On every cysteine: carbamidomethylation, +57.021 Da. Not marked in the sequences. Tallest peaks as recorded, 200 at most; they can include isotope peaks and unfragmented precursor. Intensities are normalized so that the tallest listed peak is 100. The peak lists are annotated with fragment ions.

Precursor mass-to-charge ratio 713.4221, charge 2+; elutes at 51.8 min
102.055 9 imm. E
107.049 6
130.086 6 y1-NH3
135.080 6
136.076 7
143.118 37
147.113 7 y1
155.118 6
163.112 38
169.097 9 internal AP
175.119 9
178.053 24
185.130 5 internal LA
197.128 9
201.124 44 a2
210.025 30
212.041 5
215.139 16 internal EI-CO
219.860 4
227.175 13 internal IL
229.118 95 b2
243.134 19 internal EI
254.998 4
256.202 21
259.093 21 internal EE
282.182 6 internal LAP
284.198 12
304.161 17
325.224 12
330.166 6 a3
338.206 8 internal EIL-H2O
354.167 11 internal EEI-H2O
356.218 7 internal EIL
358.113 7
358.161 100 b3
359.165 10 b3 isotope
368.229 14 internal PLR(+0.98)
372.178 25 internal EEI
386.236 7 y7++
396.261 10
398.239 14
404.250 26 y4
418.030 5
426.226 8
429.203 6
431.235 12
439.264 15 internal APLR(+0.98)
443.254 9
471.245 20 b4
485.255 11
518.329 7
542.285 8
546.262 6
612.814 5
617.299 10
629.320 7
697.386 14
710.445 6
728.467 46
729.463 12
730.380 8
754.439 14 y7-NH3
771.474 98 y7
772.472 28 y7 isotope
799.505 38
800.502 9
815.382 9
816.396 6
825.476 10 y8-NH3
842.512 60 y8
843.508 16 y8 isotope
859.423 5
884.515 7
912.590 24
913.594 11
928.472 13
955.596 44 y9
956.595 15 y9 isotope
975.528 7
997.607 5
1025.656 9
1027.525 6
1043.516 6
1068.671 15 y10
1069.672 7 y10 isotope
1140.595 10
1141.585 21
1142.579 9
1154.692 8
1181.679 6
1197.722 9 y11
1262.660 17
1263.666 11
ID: VEEILAPLR(+0.98)ASVK
Certainty: probable
Alternative assignments: n/a
Molecular formula: C64H112N16O20 | Calculated monoisotopic mass: 1424.8239 Da | Intensity explained: 54% | Bonds covered: 7 of 12 | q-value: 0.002 | Residues the ladder does not order: V1-E2, P7-R9, A10-V12

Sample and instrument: The protease here was trypsin. Spectra were recorded on Q Exactive using HCD fragmentation.